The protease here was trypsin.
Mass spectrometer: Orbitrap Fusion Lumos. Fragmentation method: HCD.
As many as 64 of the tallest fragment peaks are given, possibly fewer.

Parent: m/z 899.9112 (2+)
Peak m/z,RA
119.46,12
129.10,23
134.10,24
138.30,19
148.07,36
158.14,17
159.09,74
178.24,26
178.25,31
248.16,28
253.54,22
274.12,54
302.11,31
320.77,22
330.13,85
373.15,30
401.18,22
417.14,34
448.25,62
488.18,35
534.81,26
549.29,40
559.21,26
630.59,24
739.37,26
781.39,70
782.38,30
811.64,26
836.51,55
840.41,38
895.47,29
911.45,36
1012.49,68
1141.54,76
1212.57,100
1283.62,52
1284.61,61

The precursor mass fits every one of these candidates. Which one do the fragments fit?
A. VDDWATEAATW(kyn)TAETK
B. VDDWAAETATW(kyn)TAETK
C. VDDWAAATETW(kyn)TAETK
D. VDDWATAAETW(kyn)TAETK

VDDWAAETATW(kyn)TAETK, listed as B. For the b and y ions, the match counts are 9 for A, 11 for B, 9 for C and 8 for D.

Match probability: 90%
Matched peaks:
* 1212.57 = y11
* 330.13 = b3
* 1141.54 = y10
* 159.09 = W immonium
* 1012.49 = y9
* 448.25 = y4
* 1284.61 = y12 M+1
* 274.12 = DW-CO internal
* 1283.62 = y12
* 549.29 = y5
* 840.41 = y7
* 911.45 = y8
* 488.18 = DDWA internal
* 417.14 = DDW internal
* 302.11 = DW internal
* 373.15 = DWA internal
* 248.16 = y2
* 739.37 = y6
* 129.10 = y1-H2O